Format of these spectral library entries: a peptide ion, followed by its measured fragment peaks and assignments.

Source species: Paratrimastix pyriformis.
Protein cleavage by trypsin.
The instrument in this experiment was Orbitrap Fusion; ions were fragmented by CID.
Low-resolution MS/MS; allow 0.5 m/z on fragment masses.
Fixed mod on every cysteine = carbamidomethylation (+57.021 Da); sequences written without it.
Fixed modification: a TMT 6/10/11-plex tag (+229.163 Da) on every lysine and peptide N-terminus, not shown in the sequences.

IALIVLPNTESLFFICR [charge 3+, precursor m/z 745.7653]
335.2 140 y2
370.4 77
424.2 27
426.8 68
431.3 37 y3-NH3
442.1 46
448.1 84 y3
449.1 50
475.8 38
511.2 39
524.2 21
527.4 69 b3
528.4 37
555.4 24
573.9 40
578.6 25
582.6 24
583.3 41
595.3 184 y4
596.3 112
624.2 41
625.3 29
638.4 64
639.2 65
640.4 161 b4
641.4 116
642.3 31
647.4 49 b10^2
648.0 59
650.8 26
681.7 64
682.4 95 b11-H2O^2 or b11-NH3^2
683.7 266 y11-H2O^2 or y11-NH3^2
690.8 48
692.6 999 y11^2
709.6 26
722.8 26
725.2 33
726.4 31
728.1 27
728.8 31
729.7 56
734.3 73
737.8 29
739.4 160 b5
788.7 46
821.2 246 b13^2
822.8 21
851.9 34
852.7 577 b6
853.7 274 b6 isotope
855.2 105 y14^2
856.3 30
894.7 155 b14^2
895.4 90
942.3 105 y7
943.4 72 y7 isotope
951.0 72 b15^2
951.6 119
1031.2 35 b16^2
1071.6 27 y8
1366.8 55
1383.8 92 y11
1384.9 106
Posterior probability: 99%